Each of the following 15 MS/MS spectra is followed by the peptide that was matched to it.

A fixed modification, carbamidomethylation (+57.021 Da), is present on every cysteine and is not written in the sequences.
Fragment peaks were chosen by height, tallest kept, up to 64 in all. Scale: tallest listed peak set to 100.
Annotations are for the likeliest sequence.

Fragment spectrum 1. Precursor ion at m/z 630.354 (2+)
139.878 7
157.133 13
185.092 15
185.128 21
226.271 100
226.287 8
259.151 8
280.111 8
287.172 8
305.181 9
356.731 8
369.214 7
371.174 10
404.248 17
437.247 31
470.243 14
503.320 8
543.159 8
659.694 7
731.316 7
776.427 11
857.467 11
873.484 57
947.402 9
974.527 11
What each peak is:
* 157.133 = a_2
* 185.128 = b_2
* 287.172 = y_3-H2O
* 305.181 = y_3
* 369.214 = b_4-H2O
* 371.174 = internal PCI
* 404.248 = y_4
* 437.247 = y_8++
* 470.243 = internal PCIV
* 503.320 = y_5
* 776.427 = y_7
* 873.484 = y_8
* 974.527 = y_9
Match: LATTPCIVVTGK, probability 99%
Calculated mass: 1258.6955 Da
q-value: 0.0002
Taxon: Chlamydomonas reinhardtii
Neutral mass: 1258.693 Da

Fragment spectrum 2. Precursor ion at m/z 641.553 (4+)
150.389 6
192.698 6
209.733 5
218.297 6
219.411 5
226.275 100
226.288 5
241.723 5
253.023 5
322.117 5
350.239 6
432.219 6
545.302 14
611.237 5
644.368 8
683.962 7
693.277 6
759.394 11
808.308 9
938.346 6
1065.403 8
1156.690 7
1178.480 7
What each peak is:
* 432.219 = y_3
* 545.302 = y_4
* 644.368 = y_5
* 693.277 = b_5
* 759.394 = y_6
* 808.308 = b_6
* 1065.403 = b_8
* 1178.480 = b_9
Match: RYDEEDEQLLQQADADVLQER, probability 90%
Calculated mass: 2562.1834 Da
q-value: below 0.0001
Taxon: Chlamydomonas reinhardtii
Neutral mass: 2562.183 Da

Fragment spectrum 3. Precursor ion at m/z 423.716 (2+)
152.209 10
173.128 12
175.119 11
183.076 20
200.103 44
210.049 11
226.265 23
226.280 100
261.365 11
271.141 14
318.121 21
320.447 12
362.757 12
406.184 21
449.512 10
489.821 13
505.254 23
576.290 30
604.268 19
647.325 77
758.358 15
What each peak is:
* 175.119 = y_1
* 183.076 = b_2-NH3
* 200.103 = b_2
* 271.141 = b_3
* 318.121 = y_2-NH3
* 406.184 = y_3
* 505.254 = y_4
* 576.290 = y_5
* 647.325 = y_6
* 758.358 = y_7-NH3
Match: AQAAVACR, probability 99%
Calculated mass: 845.4178 Da
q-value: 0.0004
Taxon: Chlamydomonas reinhardtii
Neutral mass: 845.417 Da

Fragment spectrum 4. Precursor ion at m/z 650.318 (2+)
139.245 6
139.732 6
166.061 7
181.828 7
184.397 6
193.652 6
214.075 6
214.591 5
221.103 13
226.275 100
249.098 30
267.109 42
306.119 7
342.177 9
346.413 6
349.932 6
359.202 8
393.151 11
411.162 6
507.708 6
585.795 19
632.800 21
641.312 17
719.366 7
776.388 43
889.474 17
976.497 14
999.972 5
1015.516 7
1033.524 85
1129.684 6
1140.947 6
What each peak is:
* 249.098 = b_2-H2O
* 267.109 = b_2
* 306.119 = b_3-H2O
* 342.177 = y_3-NH3
* 359.202 = y_3
* 393.151 = b_4-H2O
* 411.162 = b_4
* 585.795 = y_12++
* 641.312 = parent-H2O++
* 719.366 = y_7
* 776.388 = y_8
* 889.474 = y_9
* 976.497 = y_10
* 1015.516 = y_11-H2O
* 1033.524 = y_11
Match: EHGSIGSATTPSR, probability 99%
Calculated mass: 1298.6215 Da
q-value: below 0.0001
Neutral mass: 1298.621 Da

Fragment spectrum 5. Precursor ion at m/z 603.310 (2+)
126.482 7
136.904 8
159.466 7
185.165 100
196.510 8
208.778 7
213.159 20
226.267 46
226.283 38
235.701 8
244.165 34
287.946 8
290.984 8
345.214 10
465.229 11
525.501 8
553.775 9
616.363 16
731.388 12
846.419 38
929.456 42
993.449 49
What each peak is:
* 185.165 = a_2
* 213.159 = b_2
* 244.165 = y_2
* 345.214 = y_3
* 553.775 = y_10++
* 616.363 = y_6
* 731.388 = y_7
* 846.419 = y_8
* 929.456 = y_9-CH4SO
* 993.449 = y_9
Match: VIM[+15.9949]DDTGLTPK, probability 99%
Calculated mass: 1204.6009 Da
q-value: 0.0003
Taxon: Chlamydomonas reinhardtii
Neutral mass: 1204.605 Da

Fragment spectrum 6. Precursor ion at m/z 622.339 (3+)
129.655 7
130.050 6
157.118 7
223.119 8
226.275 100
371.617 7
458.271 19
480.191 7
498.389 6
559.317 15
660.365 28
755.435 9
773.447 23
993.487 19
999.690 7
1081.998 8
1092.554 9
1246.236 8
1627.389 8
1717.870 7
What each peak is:
* 458.271 = y_4
* 660.365 = y_6
* 755.435 = y_7-H2O
* 773.447 = y_7
* 993.487 = b_9
* 1092.554 = b_10
Match: KTSLEFTGEVLTTPVSR, probability 90%
Calculated mass: 1863.9942 Da
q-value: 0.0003
Taxon: Chlamydomonas reinhardtii
Neutral mass: 1863.995 Da

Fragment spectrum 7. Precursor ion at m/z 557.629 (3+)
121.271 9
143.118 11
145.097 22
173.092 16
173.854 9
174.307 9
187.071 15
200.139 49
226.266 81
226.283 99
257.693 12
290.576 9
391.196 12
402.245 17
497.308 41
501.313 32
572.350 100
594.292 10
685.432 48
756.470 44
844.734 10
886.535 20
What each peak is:
* 145.097 = a_2
* 173.092 = b_2
* 187.071 = internal GE
* 402.245 = y_3
* 501.313 = y_4
* 572.350 = y_5
* 685.432 = y_6
* 756.470 = y_7
Match: TAEELGQGEAIAVNLR, probability 90%
Calculated mass: 1669.8635 Da
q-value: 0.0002
Taxon: Chlamydomonas reinhardtii
Neutral mass: 1669.865 Da

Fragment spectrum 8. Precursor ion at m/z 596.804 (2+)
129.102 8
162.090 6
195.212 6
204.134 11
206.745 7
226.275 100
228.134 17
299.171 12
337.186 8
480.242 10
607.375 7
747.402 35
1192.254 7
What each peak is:
* 129.102 = y_1-H2O
* 204.134 = y_2
* 228.134 = b_2
* 299.171 = b_3
* 480.242 = y_4
* 747.402 = y_7
Match: LNAM[+15.9949]PAVFEGK, probability 99%
Calculated mass: 1191.5958 Da
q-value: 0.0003
Taxon: Chlamydomonas reinhardtii
Neutral mass: 1191.593 Da

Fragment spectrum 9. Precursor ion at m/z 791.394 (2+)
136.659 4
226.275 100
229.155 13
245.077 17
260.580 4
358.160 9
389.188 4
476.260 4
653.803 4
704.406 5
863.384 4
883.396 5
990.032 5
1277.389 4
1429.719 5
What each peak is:
* 229.155 = y_2
* 245.077 = b_2
* 358.160 = b_3
* 476.260 = internal PHLQ
* 704.406 = y_6
Match: EDLLEDYPHLQPL, probability 90%
Calculated mass: 1580.7722 Da
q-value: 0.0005
Neutral mass: 1580.773 Da

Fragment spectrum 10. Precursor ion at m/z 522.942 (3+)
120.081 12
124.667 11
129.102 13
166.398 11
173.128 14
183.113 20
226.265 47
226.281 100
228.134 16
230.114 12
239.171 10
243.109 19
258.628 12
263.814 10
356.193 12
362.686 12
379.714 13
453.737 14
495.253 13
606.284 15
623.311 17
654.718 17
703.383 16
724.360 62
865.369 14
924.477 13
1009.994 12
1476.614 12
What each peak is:
* 120.081 = imm(F)
* 129.102 = y_1-H2O
* 228.134 = b_2
* 356.193 = b_3
* 362.686 = y_6++
* 453.737 = y_8-H2O++
* 495.253 = y_4
* 606.284 = y_5-NH3
* 623.311 = y_5
* 724.360 = y_6
* 924.477 = y_8
Match: LNQVSTSLTQNSFK, probability 90%
Calculated mass: 1565.8049 Da
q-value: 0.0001
Neutral mass: 1565.804 Da

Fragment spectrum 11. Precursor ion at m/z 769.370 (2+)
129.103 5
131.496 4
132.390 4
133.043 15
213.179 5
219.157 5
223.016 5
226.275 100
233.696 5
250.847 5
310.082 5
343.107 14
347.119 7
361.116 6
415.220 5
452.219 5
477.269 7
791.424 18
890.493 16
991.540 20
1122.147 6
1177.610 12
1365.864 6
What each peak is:
* 129.103 = y_1-H2O
* 133.043 = imm(C(cam))
* 343.107 = b_3-H2O
* 361.116 = b_3
* 477.269 = y_5
* 791.424 = y_8
* 890.493 = y_9
* 991.540 = y_10
* 1177.610 = y_11
Match: EACWTVSNITAGTK, probability 90%
Calculated mass: 1536.7242 Da
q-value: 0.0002
Taxon: Chlamydomonas reinhardtii
Neutral mass: 1536.725 Da

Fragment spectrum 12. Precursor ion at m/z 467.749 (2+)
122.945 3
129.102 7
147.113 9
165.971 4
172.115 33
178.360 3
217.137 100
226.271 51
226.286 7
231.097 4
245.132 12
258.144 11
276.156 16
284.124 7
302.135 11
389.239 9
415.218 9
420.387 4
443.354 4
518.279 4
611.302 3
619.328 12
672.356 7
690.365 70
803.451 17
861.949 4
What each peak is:
* 129.102 = y_1-H2O
* 147.113 = y_1
* 217.137 = a_2
* 231.097 = internal TE
* 245.132 = b_2
* 258.144 = y_2-H2O
* 276.156 = y_2
* 284.124 = internal ATE-H2O
* 302.135 = internal ATE
* 389.239 = y_3
* 415.218 = internal IATE
* 518.279 = y_4
* 619.328 = y_5
* 672.356 = y_6-H2O
* 690.365 = y_6
* 803.451 = y_7
Match: MIATEIEK, probability 99%
Calculated mass: 933.4841 Da
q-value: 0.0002
Neutral mass: 933.483 Da

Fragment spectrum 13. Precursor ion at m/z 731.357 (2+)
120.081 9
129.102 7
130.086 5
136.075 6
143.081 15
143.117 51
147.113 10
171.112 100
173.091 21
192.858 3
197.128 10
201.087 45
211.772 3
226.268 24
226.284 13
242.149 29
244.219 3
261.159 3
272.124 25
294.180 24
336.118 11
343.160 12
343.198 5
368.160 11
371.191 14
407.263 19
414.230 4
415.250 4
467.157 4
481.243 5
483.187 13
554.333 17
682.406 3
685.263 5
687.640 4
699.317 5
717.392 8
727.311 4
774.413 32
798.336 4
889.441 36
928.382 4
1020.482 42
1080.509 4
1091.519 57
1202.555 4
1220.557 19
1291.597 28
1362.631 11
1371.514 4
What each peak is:
* 120.081 = imm(F)
* 129.102 = y_1-H2O
* 130.086 = y_1-NH3
* 136.075 = imm(Y)
* 143.081 = internal AA
* 143.117 = a_2
* 147.113 = y_1
* 171.112 = b_2
* 173.091 = internal AE-CO
* 201.087 = internal AE
* 242.149 = b_3
* 261.159 = internal FI
* 272.124 = internal AAE
* 294.180 = y_2
* 336.118 = internal DGY
* 343.160 = internal AAEA
* 343.198 = a_4
* 368.160 = internal GYF
* 371.191 = b_4
* 407.263 = y_3
* 467.157 = internal MDGY
* 481.243 = internal GYFI
* 483.187 = internal DGYF
* 554.333 = y_4
* 717.392 = y_5
* 727.311 = b_8-H2O
* 774.413 = y_6
* 889.441 = y_7
* 1020.482 = y_8
* 1091.519 = y_9
* 1202.555 = y_10-H2O
* 1220.557 = y_10
* 1291.597 = y_11
* 1362.631 = y_12
Match: VAAEAMDGYFIFK, probability 99%
Calculated mass: 1460.7010 Da
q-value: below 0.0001
Taxon: Chlamydomonas reinhardtii
Neutral mass: 1460.699 Da

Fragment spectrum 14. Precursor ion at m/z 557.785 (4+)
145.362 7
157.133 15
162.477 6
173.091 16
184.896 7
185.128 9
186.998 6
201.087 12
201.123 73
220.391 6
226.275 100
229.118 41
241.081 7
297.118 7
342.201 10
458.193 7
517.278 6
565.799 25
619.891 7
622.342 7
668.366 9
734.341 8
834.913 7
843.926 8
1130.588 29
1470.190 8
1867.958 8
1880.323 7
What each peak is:
* 157.133 = internal LA-CO
* 173.091 = internal AE-CO
* 185.128 = internal LA
* 201.087 = internal AE
* 201.123 = a_2
* 229.118 = b_2
* 342.201 = b_3
* 517.278 = y_9++
* 565.799 = y_10++
* 622.342 = y_11++
* 668.366 = y_6
* 834.913 = y_15-H2O++
* 843.926 = y_15++
* 1130.588 = y_10
Match: DLLAEEGQELPHDLAAELHK, probability 90%
Calculated mass: 2227.1121 Da
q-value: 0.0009
Taxon: Chlamydomonas reinhardtii
Neutral mass: 2227.111 Da

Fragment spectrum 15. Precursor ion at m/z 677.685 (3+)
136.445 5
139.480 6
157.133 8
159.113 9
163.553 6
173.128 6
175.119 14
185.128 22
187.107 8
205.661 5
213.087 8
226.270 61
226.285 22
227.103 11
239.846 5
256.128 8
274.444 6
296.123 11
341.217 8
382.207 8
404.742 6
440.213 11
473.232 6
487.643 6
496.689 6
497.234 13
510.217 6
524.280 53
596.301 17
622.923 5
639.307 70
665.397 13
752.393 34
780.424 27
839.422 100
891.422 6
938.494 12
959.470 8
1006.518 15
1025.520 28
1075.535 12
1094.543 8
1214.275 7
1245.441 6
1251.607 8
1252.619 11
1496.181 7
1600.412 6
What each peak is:
* 157.133 = a_2
* 159.113 = internal SV-CO
* 175.119 = y_1
* 185.128 = b_2
* 187.107 = internal SV
* 213.087 = internal DP
* 227.103 = internal PE
* 341.217 = b_4
* 382.207 = internal VGPQ
* 440.213 = internal PQVD
* 524.280 = y_4
* 639.307 = y_5
* 665.397 = b_7
* 752.393 = y_6
* 780.424 = b_8
* 839.422 = y_7
* 938.494 = y_8
* 959.470 = y_18++
* 1006.518 = b_10
* 1025.520 = y_9
* 1075.535 = b_11-H2O
* 1251.607 = y_11
* 1252.619 = y_11 isotope
Match: LAVGPQVDPESVSLDYSVR, probability 99%
Calculated mass: 2030.0320 Da
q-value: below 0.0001
Neutral mass: 2030.033 Da

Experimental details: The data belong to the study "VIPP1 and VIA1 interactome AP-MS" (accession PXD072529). The study's record names Synechocystis sp. PCC 6803 and Chlamydomonas reinhardtii. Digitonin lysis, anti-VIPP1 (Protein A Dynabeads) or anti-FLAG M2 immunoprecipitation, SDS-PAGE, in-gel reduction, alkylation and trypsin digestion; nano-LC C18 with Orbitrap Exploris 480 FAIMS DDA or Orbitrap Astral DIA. Sample details: extract: co-immunoprecipitation eluate, in-gel trypsin digest. The sample was digested using trypsin. Ions fragmented via HCD.